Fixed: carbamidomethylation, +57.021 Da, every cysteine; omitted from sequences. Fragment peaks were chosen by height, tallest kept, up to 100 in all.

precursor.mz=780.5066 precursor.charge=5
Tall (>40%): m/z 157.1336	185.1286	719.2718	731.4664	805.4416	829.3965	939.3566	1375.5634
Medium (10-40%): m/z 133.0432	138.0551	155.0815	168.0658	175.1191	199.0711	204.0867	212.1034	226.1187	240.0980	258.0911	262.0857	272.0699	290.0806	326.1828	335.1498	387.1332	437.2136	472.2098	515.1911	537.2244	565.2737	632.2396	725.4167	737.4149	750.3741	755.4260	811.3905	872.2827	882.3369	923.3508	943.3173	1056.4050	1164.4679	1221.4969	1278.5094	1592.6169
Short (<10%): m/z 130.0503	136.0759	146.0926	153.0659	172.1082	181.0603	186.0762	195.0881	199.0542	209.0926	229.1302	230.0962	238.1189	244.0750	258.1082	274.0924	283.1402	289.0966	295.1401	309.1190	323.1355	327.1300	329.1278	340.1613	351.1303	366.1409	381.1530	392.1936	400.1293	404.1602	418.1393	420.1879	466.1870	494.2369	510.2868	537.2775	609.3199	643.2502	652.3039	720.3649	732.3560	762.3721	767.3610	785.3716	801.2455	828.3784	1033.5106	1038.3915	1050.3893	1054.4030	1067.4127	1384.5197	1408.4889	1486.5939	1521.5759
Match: LAADGHSCEDPCAHAPCEQQCEPGGPQGYSCHCR
Assignment confidence: 99%
Modified residues: only the fixed ones | Monoisotopic mass: 3897.4865 Da | Precursor error: +2.6 ppm | Matched intensity: 48% | Organism: Equus caballus | Precursor neutral mass: 3897.497 Da | Residues whose order the peaks leave open: L1-A2, A3-H6, C8-D10, P11-A13, P16-E22
Matched peaks: immonium C(cam) = 133.0432, immonium Y = 136.0759, a2 = 157.1336, y1 = 175.1191, b2 = 185.1286, int. PGG = 212.1034, int. AAD = 258.1082, b6^2 = 283.1402, int. PCA = 329.1278, y2 = 335.1498, int. GGPQ = 340.1613, y5-18^2 = 351.1303, int. ADGH = 381.1530, int. PCE = 387.1332, int. CEQ-18 = 400.1293, int. CEQ = 418.1393, int. PGGPQ = 437.2136, int. PCAH = 466.1870, y3 = 472.2098, int. PGGPQG = 494.2369, int. PCEQ = 515.1911, int. PCAHA = 537.2244, a6 = 537.2775, b6 = 565.2737, y4 = 632.2396, int. PCEQQ = 643.2502, b7 = 652.3039, y5 = 719.2718, y6 = 882.3369, y7 = 939.3566, b10-18 = 1038.3915, y8-17 = 1050.3893, b10 = 1056.4050, y8 = 1067.4127, y9 = 1164.4679, y10 = 1221.4969, y11 = 1278.5094, y12 = 1375.5634, b13 = 1384.5197, y13-18 = 1486.5939, b14 = 1521.5759, b15 = 1592.6169

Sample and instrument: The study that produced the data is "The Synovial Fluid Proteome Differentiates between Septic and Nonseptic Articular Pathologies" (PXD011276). The biological material was derived from Equus caballus. Sample details: material: synovial fluid; health: osteoarthritis; extract: ProteoMiner low-abundance protein enrichment, on-bead tryptic digest. The peptides result from digestion with trypsin. Which instrument? Q Exactive.